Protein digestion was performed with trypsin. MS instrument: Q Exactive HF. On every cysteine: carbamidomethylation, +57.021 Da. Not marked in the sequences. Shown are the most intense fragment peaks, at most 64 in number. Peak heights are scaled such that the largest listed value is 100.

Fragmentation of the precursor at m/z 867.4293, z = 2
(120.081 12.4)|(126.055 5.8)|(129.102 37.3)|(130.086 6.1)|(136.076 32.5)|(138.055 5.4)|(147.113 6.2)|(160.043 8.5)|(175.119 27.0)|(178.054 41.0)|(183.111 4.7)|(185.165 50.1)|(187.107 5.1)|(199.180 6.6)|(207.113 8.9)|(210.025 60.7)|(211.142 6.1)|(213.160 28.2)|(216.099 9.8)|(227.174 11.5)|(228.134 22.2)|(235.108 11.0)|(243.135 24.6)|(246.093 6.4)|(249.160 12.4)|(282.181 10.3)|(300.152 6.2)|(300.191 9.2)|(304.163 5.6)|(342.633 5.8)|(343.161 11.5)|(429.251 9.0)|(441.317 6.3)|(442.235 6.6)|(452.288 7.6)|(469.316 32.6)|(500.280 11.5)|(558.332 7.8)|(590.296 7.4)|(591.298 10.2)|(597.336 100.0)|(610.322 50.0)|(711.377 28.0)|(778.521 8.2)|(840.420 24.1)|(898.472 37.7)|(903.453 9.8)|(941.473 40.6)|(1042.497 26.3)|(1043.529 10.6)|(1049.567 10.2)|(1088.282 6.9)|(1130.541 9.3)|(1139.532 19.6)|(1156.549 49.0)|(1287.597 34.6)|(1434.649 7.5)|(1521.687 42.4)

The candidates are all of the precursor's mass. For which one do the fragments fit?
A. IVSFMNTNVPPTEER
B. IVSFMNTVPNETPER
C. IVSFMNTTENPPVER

Best fit: C
The counts of b and y ions that match are 10 for A, 10 for B and 14 for C.

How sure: 99%
Peak identities:
  120.081 immonium F
  175.119 y(1)
  185.165 a(2)
  187.107 internal VS
  207.113 internal SF-CO
  213.160 b(2)
  216.099 internal NT
  235.108 internal SF
  246.093 internal MN
  282.181 b(3)-H2O
  300.191 b(3)
  304.163 y(2)
  429.251 b(4)-H2O
  500.280 y(4)
  597.336 y(5)
  711.377 y(6)
  840.420 y(7)
  941.473 y(8)
  1042.497 y(9)
  1139.532 y(10)-NH3
  1156.549 y(10)
  1287.597 y(11)
  1434.649 y(12)
  1521.687 y(13)